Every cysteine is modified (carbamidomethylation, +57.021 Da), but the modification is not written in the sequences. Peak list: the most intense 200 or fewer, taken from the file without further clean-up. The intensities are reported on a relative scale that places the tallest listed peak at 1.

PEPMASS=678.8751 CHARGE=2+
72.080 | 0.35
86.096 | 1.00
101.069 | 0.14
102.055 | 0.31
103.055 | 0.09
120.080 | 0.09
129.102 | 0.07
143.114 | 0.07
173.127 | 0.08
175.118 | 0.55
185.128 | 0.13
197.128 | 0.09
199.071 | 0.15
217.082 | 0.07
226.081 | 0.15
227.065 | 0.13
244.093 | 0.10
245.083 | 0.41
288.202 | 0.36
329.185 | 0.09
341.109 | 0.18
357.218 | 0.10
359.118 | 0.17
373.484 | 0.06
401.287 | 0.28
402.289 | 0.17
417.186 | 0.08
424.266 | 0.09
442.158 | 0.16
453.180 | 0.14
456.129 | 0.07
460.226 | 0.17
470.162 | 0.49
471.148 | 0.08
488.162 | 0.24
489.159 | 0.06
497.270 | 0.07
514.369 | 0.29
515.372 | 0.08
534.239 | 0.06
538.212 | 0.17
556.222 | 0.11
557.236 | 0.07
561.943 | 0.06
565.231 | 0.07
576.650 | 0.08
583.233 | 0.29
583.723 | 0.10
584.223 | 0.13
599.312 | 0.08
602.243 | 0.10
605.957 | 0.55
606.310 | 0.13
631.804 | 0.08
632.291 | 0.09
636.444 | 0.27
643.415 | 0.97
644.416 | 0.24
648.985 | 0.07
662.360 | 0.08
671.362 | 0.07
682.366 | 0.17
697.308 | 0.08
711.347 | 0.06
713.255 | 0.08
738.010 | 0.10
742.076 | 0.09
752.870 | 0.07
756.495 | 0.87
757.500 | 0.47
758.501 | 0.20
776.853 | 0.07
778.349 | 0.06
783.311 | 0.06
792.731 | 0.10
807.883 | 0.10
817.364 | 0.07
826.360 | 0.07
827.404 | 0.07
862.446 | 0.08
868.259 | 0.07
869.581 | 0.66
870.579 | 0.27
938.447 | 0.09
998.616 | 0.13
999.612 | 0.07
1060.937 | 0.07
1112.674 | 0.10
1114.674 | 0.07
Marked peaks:
- 86.10: Imm-L/I
- 102.06: a1
- 175.12: y1
- 217.08: a2
- 226.08: internal NE-H2O
- 227.07: b2-H2O
- 244.09: internal NE
- 288.20: y2
- 341.11: b3-H2O
- 359.12: b3
- 401.29: y3
- 488.16: b4
- 514.37: y4
- 515.37: y4 isotope
- 583.23: b5-H2O
- 584.22: b5-NH3
- 643.42: y5
- 644.42: y5 isotope
- 697.31: b6-NH3
- 756.50: y6
- 757.50: y6 isotope
- 758.50: y6 2nd isotope
- 869.58: y7
- 870.58: y7 isotope
- 938.45: b8-H2O
- 998.62: y8
- 999.61: y8 isotope
- 1112.67: y9
Leading candidate: EDNELIEILLR
Certainty: 90%
Precursor error: +4.4 ppm
Matched intensity: 54%
Cleavages seen: 9 of 10
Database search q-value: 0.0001
Measured neutral mass: 1355.736 Da

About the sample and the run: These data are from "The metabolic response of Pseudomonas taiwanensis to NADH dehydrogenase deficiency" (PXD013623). The biological source of the sample is Pseudomonas taiwanensis. Cells sampled at OD600 0.5, 2.5 and after glucose depletion; proteins extracted from biomass and prepared for shotgun proteomics by a published protocol; LC-MS on an Agilent 6550 iFunnel Q-TOF. Experimental condition: strain: VLB120; material: cells. Digestion was done with trypsin. Instrument = 6550 iFunnel Q-TOF LC/MS.